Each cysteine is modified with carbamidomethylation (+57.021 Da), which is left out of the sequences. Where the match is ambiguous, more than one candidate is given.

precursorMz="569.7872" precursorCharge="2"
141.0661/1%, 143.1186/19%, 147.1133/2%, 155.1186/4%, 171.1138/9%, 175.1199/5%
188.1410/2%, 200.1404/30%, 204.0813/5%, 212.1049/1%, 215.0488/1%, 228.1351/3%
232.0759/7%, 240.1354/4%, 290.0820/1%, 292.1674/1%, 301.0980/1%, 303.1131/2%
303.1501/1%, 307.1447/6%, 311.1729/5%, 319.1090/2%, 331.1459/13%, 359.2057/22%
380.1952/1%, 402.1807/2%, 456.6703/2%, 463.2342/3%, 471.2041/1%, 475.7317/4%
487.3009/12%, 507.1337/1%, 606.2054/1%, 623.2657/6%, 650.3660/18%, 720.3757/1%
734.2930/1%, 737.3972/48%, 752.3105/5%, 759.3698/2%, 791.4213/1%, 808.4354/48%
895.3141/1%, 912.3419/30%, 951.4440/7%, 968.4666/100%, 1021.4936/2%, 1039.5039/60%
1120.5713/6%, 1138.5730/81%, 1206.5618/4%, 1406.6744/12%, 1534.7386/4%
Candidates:
1. VACASYKPSR | almost certain, 99%
Mods: only the fixed ones | Molecular formula: C48H79N15O15S | Intensity explained: 77% | Cleavages seen: 8 of 9 | Source protein: Complement C5 (C5, P01031) | Protein's organism: Homo sapiens | Neutral mass: 1137.560 Da
Peaks accounted for:
968.4666	y(8)
1138.5730	p
1039.5039	y(9)
808.4354	y(7)
737.3972	y(6)
359.2057	y(3)
143.1186	a(2)
650.3660	y(5)
331.1459	b(3)
487.3009	y(4)
171.1138	b(2)
951.4440	y(8)-NH3
232.0759	internal AC
204.0813	internal AC-CO
175.1199	y(1)
475.7317	y(8)-H2O^2+
1021.4936	y(9)-H2O
402.1807	b(4)
303.1131	internal ACA
319.1090	internal CAS
301.0980	internal CAS-H2O
471.2041	b(5)-H2O
303.1501	a(3)
292.1674	internal YK
720.3757	y(6)-NH3

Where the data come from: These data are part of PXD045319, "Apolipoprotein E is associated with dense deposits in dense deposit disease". Organism: Homo sapiens. Recorded for this sample: material: laser-microdissected glomeruli (FFPE kidney biopsy); clinical group: dense deposit disease. Digestion of the proteins employed trypsin.